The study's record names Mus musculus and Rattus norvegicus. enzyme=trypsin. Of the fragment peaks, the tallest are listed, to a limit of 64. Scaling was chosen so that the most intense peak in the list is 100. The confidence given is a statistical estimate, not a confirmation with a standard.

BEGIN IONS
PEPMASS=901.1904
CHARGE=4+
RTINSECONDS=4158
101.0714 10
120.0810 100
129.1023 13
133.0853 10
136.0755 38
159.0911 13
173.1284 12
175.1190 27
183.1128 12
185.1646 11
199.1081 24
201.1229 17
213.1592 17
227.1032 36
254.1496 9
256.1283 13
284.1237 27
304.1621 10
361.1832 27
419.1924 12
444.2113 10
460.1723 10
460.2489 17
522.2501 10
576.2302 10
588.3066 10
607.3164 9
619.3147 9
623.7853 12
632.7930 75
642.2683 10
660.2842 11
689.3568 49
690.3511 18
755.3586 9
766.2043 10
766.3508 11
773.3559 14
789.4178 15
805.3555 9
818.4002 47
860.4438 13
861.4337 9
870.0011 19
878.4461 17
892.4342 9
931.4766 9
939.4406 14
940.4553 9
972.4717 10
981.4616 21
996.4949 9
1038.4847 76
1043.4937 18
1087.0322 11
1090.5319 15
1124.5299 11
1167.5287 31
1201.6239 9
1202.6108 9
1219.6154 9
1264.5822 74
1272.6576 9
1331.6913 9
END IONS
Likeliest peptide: VTAGDSEIQAAAQAAGIHDAILSFPEGYETQVGER [99%]
Chemical formula: C155H241N43O56
Monoisotopic mass: 3600.7332 Da
Intensity explained: 68%
Cleavages seen: 16 of 34
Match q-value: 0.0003
Protein: ATP-binding cassette sub-family B member 6 (Abcb6, O70595)
Position in protein: 689-723
Fragment ions: 175.1190 is y1 | 304.1621 is y2 | 361.1832 is y3 | 460.2489 is y4 | 588.3066 is y5 | 689.3568 is y6 | 818.4002 is y7 | 981.4616 is y8 | 1038.4847 is y9 | 1167.5287 is y10 | 1264.5822 is y11 | 632.7930 is y11++ | 201.1229 is b2 | 444.2113 is b5 | 660.2842 is b7 | 972.4717 is b10 | 1043.4937 is b11 | 623.7853 is y11-H2O++ | 183.1128 is b2-H2O | 254.1496 is b3-H2O | 642.2683 is b7-H2O | 755.3586 is b8-H2O | 173.1284 is a2 | 199.1081 is PE-CO internal | 227.1032 is PE internal | 284.1237 is PEG internal | 576.2302 is PEGYE internal | 101.0714 is imm. Q | 120.0810 is imm. F | 136.0755 is imm. Y